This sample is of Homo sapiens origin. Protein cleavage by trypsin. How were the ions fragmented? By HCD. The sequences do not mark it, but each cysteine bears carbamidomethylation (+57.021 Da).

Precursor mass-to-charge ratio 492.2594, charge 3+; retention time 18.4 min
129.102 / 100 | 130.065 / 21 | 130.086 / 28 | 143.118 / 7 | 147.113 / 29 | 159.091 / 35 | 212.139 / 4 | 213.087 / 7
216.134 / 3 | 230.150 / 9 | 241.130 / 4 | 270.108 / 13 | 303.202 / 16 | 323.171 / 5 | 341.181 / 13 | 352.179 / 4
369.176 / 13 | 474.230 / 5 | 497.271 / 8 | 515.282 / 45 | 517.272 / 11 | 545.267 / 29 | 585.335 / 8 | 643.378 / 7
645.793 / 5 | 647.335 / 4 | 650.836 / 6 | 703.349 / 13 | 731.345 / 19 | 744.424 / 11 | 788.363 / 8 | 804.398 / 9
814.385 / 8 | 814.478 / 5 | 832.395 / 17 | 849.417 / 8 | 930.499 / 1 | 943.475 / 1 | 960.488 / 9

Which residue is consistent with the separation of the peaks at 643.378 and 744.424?
Delta = 101.046; match: threonine (T) (residue mass 101.048).

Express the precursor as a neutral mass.
Taking the proton mass 1.00728 off the m/z and then multiplying by 3 gives 1473.756 Da.

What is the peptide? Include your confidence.
1. TRESAWTKPDGVK (99%)

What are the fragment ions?
ion	m/z
y(1)-H2O	129.102
y(5)	515.282
imm(W)	159.091
y(1)	147.113
b(5)	545.267
y(1)-NH3	130.086
b(6)	731.345
b(7)	832.395
y(3)	303.202
internal KPD	341.181
internal PDGV	369.176
a(6)	703.349
internal PDG	270.108
y(7)	744.424
a(5)	517.272
b(8)	960.488
internal TK	230.150
a(7)	804.398
b(7)-H2O	814.385
y(5)-H2O	497.271
internal PD	213.087
y(6)	643.378
b(4)	474.230
b(2)-NH3	241.130
internal TK-H2O	212.139
y(8)	930.499

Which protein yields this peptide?
Transcription elongation regulator 1 (TCERG1, O14776), residues 154 to 166.